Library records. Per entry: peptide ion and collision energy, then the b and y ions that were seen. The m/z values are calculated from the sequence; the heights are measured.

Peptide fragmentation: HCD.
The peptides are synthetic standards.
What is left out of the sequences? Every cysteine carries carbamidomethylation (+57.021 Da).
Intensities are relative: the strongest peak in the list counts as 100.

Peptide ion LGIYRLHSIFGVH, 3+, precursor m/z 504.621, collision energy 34
1. 156.077/100 y1+
2. 171.113/6 b2+
3. 255.145/7 y2+
4. 312.167/10 y3+
5. 398.709/1 y7++
6. 427.256/6 b7++
7. 459.235/13 y4+
8. 470.772/15 b8++
9. 527.314/1 b9++
10. 533.301/1 y9++
11. 572.319/3 y5+
12. 603.361/4 b5+
13. 614.833/8 y10++
14. 629.359/3 b11++
15. 659.351/5 y6+
16. 671.375/4 y11++
17. 699.886/18 y12++
18. 716.445/2 b6+
19. 853.504/1 b7+
20. 940.536/3 b8+

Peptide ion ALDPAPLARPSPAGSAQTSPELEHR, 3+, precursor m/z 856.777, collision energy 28
1. 175.119/10 y1+
2. 185.128/26 b2+
3. 300.155/21 b3+
4. 312.178/12 y2+
5. 390.704/9 y6++
6. 397.208/9 b4+
7. 434.220/9 y7++
8. 441.220/2 y3+
9. 468.245/11 b5+
10. 484.743/3 y8++
11. 548.773/2 y9++
12. 554.305/7 y4+
13. 584.291/3 y10++
14. 683.347/3 y5+
15. 736.896/5 b16++
16. 740.363/3 y14++
17. 780.400/51 y6+
18. 832.405/8 y16++
19. 851.450/3 b18++
20. 867.432/28 y7+
21. 910.456/2 y17++
22. 945.974/6 y18++
23. 968.480/30 y8+
24. 1002.516/4 y19++
25. 1051.043/100 y20++
26. 1086.561/14 y21++
27. 1089.605/2 b11+
28. 1096.538/13 y9+
29. 1135.088/92 y22++
30. 1167.575/3 y10+
31. 1192.601/30 y23++
32. 1257.695/2 b13+
33. 1311.629/3 y12+
34. 1472.786/2 b16+
35. 1701.892/2 b18+

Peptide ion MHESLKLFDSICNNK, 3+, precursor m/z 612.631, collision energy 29
1. 147.113/14 y1+
2. 261.156/10 y2+
3. 269.107/100 b2+
4. 363.684/2 b6++
5. 375.199/9 y3+
6. 398.149/24 b3+
7. 420.226/16 b7++
8. 485.181/8 b4+
9. 493.760/7 b8++
10. 535.229/38 y4+
11. 551.273/17 b9++
12. 594.790/7 b10++
13. 598.265/17 b5+
14. 619.814/14 y10++
15. 648.313/12 y5+
16. 676.356/7 y11++
17. 719.872/17 y12++
18. 726.360/12 b6+
19. 731.347/2 b12++
20. 735.345/43 y6+
21. 784.393/77 y13++
22. 839.444/4 b7+
23. 850.372/57 y7+
24. 852.922/39 y14++
25. 997.441/56 y8+
26. 1110.525/25 y9+

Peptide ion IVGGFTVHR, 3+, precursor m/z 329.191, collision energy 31
1. 175.119/50 y1+
2. 213.160/11 b2+
3. 256.651/10 y4++
4. 312.178/52 y2+
5. 330.185/12 y5++
6. 358.696/11 y6++
7. 387.206/16 y7++
8. 411.246/55 y3+
9. 474.271/4 b5+
10. 512.294/100 y4+
11. 659.362/16 y5+
12. 716.384/19 y6+
13. 773.405/63 y7+

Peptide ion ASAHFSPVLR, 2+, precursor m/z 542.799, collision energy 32
1. 159.076/3 b2+
2. 175.119/24 y1+
3. 288.203/1 y2+
4. 367.172/23 b4+
5. 387.271/1 y3+
6. 428.245/55 y7++
7. 463.764/12 y8++
8. 484.324/16 y4+
9. 507.280/12 y9++
10. 514.241/9 b5+
11. 571.356/57 y5+
12. 601.273/5 b6+
13. 718.425/100 y6+
14. 797.394/3 b8+
15. 855.484/17 y7+
16. 910.478/3 b9+
17. 926.521/8 y8+
18. 1013.553/1 y9+

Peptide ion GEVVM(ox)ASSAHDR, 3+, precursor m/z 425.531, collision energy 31
1. 175.119/22 y1+
2. 187.071/73 b2+
3. 214.106/4 y3++
4. 249.625/3 y4++
5. 286.140/20 b3+
6. 290.146/11 y2+
7. 293.141/7 y5++
8. 336.657/15 y6++
9. 372.175/22 y7++
10. 427.205/19 y3+
11. 445.693/79 y8++
12. 495.227/43 y9++
13. 498.242/17 y4+
14. 544.761/8 y10++
15. 585.274/36 y5+
16. 672.306/65 y6+
17. 743.343/100 y7+
18. 890.378/27 y8+

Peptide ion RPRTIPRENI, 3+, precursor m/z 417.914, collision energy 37
1. 132.102/22 y1+
2. 205.635/28 b3++
3. 254.161/46 b2+
4. 256.159/15 b4++
5. 312.701/52 b5++
6. 361.227/20 b6++
7. 531.289/23 y4+
8. 548.317/50 y9++
9. 628.341/100 y5+
10. 721.447/9 b6+
11. 741.425/22 y6+
12. 842.473/26 y7+

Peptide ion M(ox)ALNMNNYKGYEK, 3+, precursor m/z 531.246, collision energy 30
1. 147.113/100 y1+
2. 219.080/62 b2+
3. 276.155/16 y2+
4. 332.164/27 b3+
5. 394.203/11 y6++
6. 439.219/11 y3+
7. 496.240/83 y4+
8. 508.246/48 y8++
9. 573.766/62 y9++
10. 624.335/43 y5+
11. 630.788/93 y10++
12. 687.330/98 y11++
13. 722.848/34 y12++
14. 787.398/13 y6+
15. 901.441/14 y7+
16. 1015.484/51 y8+

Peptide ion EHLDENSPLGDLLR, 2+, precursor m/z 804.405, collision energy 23
1. 175.119/25 y1+
2. 267.109/100 b2+
3. 288.203/9 y2+
4. 380.193/57 b3+
5. 401.287/29 y3+
6. 495.220/22 b4+
7. 516.314/4 y4+
8. 573.336/18 y5+
9. 624.262/20 b5+
10. 671.354/4 y12++
11. 738.305/19 b6+
12. 739.884/35 y13++
13. 783.472/73 y7+
14. 825.337/30 b7+
15. 870.504/40 y8+
16. 984.547/43 y9+
17. 1035.474/5 b9+
18. 1113.590/34 y10+
19. 1207.523/10 b11+
20. 1228.617/87 y11+
21. 1320.607/5 b12+
22. 1341.701/85 y12+
23. 1433.691/11 b13+

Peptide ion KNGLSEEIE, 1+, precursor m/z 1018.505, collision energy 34
1. 148.060/11 y1+
2. 243.145/30 b2+
3. 261.145/15 y2+
4. 300.167/15 b3+
5. 390.187/5 y3+
6. 413.251/32 b4+
7. 500.283/23 b5+
8. 629.325/46 b6+
9. 758.368/100 b7+
10. 776.367/3 y7+
11. 871.452/63 b8+

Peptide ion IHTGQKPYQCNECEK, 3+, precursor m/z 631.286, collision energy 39
1. 147.113/22 y1+
2. 251.150/100 b2+
3. 276.155/9 y2+
4. 352.198/7 b3+
5. 436.186/24 y3+
6. 537.278/4 b5+
7. 565.229/13 y4+
8. 614.242/6 y9++
9. 665.373/2 b6+
10. 678.290/4 y10++
11. 679.272/15 y5+
12. 839.302/26 y6+
13. 967.361/9 y7+
14. 1130.424/12 y8+
15. 1227.477/37 y9+
16. 1355.572/3 y10+

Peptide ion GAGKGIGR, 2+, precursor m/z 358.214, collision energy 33
1. 129.066/11 b2+
2. 175.119/32 y1+
3. 186.106/2 b5++
4. 232.140/7 y2+
5. 265.674/4 y5++
6. 294.185/10 y6++
7. 314.182/2 b4+
8. 329.703/7 y7++
9. 345.224/8 y3+
10. 402.246/100 y4+
11. 530.341/11 y5+
12. 587.362/34 y6+

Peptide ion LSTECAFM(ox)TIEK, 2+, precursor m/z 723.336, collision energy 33
1. 147.113/27 y1+
2. 201.123/32 b2+
3. 276.155/33 y2+
4. 302.171/2 b3+
5. 389.239/18 y3+
6. 428.218/3 y7++
7. 431.214/3 b4+
8. 490.287/47 y4+
9. 508.233/13 y8++
10. 637.323/42 y5+
11. 784.391/77 y6+
12. 855.428/82 y7+
13. 1015.459/100 y8+
14. 1144.501/31 y9+
15. 1245.549/18 y10+
16. 1332.581/14 y11+

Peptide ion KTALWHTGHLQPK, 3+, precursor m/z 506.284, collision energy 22
1. 230.150/2 b2+
2. 244.166/12 y2+
3. 369.208/8 b6++
4. 390.722/7 y7++
5. 419.732/6 b7++
6. 448.243/3 b8++
7. 459.251/3 y8++
8. 485.308/1 y4+
9. 516.772/2 b9++
10. 552.291/4 y9++
11. 573.314/1 b10++
12. 608.833/7 y10++
13. 622.367/1 y5+
14. 637.344/19 b11++
15. 644.352/30 y11++
16. 679.389/8 y6+
17. 685.870/17 b12++
18. 694.875/100 y12++
19. 737.409/2 b6+
20. 780.436/8 y7+